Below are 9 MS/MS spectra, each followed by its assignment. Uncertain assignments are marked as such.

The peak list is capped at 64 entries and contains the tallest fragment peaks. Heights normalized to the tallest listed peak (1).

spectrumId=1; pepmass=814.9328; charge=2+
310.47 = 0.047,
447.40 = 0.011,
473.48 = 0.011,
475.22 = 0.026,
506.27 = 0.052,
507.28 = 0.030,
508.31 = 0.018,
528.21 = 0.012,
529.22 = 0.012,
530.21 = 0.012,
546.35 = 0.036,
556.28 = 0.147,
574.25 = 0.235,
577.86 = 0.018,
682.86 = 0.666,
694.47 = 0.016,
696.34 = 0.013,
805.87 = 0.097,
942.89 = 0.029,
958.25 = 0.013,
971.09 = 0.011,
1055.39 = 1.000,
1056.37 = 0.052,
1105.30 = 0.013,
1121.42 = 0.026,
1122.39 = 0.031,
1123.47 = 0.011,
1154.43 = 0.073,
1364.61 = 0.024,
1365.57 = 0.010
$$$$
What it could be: no reliable match
Precursor neutral mass: 1627.851 Da

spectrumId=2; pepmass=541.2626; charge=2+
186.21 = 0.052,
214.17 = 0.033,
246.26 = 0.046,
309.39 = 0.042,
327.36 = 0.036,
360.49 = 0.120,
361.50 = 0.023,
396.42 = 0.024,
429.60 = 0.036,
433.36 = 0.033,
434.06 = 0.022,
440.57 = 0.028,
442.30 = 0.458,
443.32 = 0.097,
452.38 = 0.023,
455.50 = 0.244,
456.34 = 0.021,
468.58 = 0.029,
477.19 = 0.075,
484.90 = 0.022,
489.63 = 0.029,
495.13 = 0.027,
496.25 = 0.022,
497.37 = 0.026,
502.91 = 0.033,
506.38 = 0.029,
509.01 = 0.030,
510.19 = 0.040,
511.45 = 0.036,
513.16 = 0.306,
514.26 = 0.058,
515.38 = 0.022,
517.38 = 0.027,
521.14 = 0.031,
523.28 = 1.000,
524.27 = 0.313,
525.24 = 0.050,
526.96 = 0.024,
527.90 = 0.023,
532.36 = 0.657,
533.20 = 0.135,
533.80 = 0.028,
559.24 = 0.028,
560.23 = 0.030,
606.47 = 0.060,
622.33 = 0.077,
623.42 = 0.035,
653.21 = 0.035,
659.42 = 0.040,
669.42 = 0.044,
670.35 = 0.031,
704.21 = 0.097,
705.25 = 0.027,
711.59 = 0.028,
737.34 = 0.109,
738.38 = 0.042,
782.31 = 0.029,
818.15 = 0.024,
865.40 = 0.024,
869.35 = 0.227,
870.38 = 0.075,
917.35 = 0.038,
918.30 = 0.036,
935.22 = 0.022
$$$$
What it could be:
  ESQDVYNVK (99%)
Theoretical neutral mass: 1080.5088 Da
Precursor neutral mass: 1080.511 Da
Residues the ladder does not order: E1-S2, Y6-N7, V8-K9
Identified fragments:
246.26 y2
523.28 y4
524.27 y4 isotope
532.36 precursor-H2O++
559.24 b5
622.33 y5
623.42 y5 isotope
704.21 b6-H2O
737.34 y6
738.38 y6 isotope
865.40 y7
917.35 b8-H2O

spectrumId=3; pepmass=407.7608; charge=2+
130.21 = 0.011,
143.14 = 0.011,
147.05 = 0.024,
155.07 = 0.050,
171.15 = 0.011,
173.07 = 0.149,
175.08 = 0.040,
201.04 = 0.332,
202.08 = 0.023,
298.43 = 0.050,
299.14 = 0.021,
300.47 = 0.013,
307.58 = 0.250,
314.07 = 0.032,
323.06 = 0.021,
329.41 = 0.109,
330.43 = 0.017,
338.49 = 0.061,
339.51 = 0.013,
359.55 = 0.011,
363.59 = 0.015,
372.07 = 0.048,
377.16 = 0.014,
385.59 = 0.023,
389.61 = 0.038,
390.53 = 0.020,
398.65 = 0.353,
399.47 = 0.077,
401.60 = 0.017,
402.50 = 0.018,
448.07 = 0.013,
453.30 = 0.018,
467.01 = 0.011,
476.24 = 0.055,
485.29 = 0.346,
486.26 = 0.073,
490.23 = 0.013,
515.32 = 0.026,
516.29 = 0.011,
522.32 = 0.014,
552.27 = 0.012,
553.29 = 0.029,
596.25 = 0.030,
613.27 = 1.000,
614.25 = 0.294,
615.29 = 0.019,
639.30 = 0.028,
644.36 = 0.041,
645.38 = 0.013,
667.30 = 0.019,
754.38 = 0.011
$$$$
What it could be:
  AVEIVRK (25%)
  LSKTLPR (5%)
  something unlisted (70%)
Precursor neutral mass: 813.507 Da
Identified fragments under the best match:
147.05 y1
398.65 precursor-H2O++
515.32 y4
516.29 y4 isotope
644.36 y5
645.38 y5 isotope

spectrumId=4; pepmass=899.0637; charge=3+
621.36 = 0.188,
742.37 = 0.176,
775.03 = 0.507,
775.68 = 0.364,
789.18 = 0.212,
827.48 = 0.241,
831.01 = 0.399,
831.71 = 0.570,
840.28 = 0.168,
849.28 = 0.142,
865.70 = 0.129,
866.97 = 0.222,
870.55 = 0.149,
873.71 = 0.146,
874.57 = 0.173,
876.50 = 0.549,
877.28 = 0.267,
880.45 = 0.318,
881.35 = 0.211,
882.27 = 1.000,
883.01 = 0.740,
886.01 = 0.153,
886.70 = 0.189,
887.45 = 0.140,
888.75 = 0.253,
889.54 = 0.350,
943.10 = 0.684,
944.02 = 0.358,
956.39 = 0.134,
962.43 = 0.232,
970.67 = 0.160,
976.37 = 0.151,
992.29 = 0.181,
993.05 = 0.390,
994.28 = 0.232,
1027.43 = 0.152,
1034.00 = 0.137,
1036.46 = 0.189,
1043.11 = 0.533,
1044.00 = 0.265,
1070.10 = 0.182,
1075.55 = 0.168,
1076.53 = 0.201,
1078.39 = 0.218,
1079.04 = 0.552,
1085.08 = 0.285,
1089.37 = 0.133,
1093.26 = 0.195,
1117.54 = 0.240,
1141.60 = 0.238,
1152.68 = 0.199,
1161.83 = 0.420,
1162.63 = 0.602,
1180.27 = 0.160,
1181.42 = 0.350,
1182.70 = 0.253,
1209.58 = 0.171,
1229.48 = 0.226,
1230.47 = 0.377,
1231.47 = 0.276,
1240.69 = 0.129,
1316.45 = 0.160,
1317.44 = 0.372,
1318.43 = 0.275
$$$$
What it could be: no reliable match
Precursor neutral mass: 2694.169 Da

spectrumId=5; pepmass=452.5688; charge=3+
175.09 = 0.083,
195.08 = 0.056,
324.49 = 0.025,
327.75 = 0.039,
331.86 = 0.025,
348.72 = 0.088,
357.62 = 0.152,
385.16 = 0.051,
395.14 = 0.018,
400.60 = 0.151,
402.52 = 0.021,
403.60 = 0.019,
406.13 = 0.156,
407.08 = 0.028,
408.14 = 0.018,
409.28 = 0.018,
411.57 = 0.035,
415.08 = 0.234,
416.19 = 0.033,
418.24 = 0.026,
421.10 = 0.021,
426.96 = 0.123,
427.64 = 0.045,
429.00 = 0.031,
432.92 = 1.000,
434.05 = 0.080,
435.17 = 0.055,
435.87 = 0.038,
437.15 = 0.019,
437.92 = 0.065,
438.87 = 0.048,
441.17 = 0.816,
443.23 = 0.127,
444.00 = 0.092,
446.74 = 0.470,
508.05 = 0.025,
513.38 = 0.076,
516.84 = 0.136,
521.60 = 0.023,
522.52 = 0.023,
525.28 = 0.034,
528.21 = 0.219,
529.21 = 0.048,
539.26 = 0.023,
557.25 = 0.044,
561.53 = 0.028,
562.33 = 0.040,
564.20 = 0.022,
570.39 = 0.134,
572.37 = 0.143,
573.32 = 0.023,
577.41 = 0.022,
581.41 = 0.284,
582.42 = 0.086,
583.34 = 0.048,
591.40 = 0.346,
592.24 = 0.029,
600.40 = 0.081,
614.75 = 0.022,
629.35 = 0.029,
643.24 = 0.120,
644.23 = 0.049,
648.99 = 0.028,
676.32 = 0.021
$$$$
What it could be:
  RNQEDRPERR (60%)
  something unlisted (40%)
Precursor neutral mass: 1354.685 Da
Identified fragments:
175.09 y1
357.62 y5++
400.60 b6++ or y9+++
415.08 y6++
443.23 y3-NH3
446.74 precursor-H2O+++
528.21 b4
529.21 b4 isotope
557.25 y4
591.40 b9++
600.40 y9++
643.24 b5
644.23 b5 isotope

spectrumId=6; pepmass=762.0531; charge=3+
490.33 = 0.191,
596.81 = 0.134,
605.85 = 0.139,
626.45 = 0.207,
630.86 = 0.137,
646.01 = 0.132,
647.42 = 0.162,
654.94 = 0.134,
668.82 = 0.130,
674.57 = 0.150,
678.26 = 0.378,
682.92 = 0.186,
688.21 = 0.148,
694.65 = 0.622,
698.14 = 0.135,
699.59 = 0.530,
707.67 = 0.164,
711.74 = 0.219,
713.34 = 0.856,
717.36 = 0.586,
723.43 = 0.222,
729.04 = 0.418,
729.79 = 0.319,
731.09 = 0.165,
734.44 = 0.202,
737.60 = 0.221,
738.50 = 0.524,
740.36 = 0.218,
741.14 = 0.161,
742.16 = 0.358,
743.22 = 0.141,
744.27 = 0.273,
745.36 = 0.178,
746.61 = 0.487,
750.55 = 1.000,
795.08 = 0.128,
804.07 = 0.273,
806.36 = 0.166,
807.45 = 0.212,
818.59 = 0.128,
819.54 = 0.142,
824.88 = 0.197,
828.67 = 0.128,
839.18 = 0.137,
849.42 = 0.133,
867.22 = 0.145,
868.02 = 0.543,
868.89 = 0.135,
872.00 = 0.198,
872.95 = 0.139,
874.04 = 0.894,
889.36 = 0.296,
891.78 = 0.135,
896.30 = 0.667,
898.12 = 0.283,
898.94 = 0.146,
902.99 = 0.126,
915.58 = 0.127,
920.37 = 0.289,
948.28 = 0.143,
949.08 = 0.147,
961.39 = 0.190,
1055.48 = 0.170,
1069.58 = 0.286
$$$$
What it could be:
  EVHQPDGDFLLLNQGMTTIR (45%)
  something unlisted (55%)
Precursor neutral mass: 2283.137 Da
Identified fragments:
490.33 y4
626.45 b11++
678.26 y6
682.92 b12++
804.07 b14++
806.36 y7
896.30 y16++
898.12 b16++
920.37 y8
1055.48 b19++

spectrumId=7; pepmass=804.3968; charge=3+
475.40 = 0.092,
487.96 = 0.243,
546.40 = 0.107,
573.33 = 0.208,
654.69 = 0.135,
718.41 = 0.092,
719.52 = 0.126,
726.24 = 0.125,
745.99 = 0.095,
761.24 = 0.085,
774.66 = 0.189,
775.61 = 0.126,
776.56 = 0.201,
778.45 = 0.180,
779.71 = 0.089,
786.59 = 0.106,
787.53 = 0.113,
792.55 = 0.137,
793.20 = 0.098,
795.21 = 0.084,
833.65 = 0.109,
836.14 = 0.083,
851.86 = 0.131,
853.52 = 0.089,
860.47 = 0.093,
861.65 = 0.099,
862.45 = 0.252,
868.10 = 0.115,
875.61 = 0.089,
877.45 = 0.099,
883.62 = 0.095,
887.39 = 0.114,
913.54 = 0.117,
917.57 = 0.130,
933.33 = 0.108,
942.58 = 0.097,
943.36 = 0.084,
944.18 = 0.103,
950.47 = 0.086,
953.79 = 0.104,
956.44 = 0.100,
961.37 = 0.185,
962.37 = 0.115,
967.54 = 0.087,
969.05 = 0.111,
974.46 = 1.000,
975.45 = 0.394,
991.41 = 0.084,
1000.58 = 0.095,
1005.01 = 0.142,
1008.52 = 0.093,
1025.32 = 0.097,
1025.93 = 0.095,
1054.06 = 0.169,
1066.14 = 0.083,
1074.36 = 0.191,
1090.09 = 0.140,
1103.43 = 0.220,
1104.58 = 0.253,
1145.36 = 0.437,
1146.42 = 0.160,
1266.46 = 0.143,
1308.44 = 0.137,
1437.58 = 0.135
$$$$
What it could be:
  [Acetyl]-MGMIDASLFSIVEDLLAEADTK (70%)
  something unlisted (30%)
Precursor neutral mass: 2410.169 Da
Identified fragments:
475.40 b4
860.47 y8
969.05 y18++
1008.52 b9
1025.93 y19++
1104.58 y10

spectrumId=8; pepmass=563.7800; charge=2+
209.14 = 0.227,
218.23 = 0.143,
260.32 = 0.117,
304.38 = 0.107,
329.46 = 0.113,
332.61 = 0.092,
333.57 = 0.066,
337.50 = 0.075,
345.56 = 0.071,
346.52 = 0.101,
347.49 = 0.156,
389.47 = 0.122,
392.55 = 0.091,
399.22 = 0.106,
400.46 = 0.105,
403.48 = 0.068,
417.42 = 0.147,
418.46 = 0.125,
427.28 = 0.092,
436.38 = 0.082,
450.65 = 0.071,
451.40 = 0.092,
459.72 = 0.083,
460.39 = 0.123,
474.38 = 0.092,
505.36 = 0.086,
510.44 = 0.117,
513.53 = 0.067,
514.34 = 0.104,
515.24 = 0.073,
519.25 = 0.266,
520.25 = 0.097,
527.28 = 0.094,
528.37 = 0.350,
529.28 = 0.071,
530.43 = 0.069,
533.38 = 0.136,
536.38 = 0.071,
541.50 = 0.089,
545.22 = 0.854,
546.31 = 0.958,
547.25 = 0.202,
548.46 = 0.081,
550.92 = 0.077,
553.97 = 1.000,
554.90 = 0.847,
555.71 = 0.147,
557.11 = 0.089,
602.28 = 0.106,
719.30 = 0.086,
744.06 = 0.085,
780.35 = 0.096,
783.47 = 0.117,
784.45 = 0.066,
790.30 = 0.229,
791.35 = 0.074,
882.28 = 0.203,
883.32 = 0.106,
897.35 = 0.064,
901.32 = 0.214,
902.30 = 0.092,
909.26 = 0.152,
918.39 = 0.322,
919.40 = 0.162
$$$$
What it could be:
  AHQNITDEAK (80%)
  something unlisted (20%)
Precursor neutral mass: 1125.545 Da
Identified fragments:
209.14 b2
218.23 y2
459.72 y8++
528.37 y9++
536.38 a5
546.31 b5-H2O or y5-NH3
780.35 b7
790.30 y7
791.35 y7 isotope
909.26 b8
918.39 y8
919.40 y8 isotope

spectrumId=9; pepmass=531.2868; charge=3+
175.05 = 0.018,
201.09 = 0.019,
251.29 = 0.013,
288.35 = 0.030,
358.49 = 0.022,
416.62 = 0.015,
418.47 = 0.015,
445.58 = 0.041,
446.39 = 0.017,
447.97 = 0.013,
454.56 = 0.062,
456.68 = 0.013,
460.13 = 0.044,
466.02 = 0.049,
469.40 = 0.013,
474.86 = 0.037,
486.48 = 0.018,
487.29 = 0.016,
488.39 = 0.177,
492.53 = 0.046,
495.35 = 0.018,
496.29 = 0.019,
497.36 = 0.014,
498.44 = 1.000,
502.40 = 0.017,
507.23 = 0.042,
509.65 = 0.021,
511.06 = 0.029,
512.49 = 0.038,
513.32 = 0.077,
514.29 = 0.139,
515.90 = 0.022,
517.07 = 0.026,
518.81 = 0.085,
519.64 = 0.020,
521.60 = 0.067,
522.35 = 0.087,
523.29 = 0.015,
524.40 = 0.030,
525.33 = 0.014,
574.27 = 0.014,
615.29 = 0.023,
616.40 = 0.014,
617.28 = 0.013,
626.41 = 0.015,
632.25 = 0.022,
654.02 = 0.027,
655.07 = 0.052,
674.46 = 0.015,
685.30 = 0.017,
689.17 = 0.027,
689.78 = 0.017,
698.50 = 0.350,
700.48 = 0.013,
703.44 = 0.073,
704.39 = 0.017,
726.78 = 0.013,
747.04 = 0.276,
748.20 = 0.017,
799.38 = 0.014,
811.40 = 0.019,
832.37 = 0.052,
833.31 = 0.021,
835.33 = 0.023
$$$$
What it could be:
  VPSGSQEFKDLTKR (99%)
Theoretical neutral mass: 1590.8366 Da
Precursor neutral mass: 1590.839 Da
Residues the ladder does not order: G4-Q6, D10-R14
Identified fragments:
454.56 y7++
498.44 y13+++
518.81 y8++
632.25 y5
655.07 y11++
698.50 y12++
747.04 y13++
832.37 b8
833.31 b8 isotope

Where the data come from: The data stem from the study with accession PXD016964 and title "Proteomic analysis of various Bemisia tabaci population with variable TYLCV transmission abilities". The sample was prepared from Bemisia tabaci. The sample: material: whole adult insects; medium: cotton seedlings. Digestion protease: trypsin. Measured on LTQ Orbitrap Velos. Fragment m/z values are accurate only to about 0.5.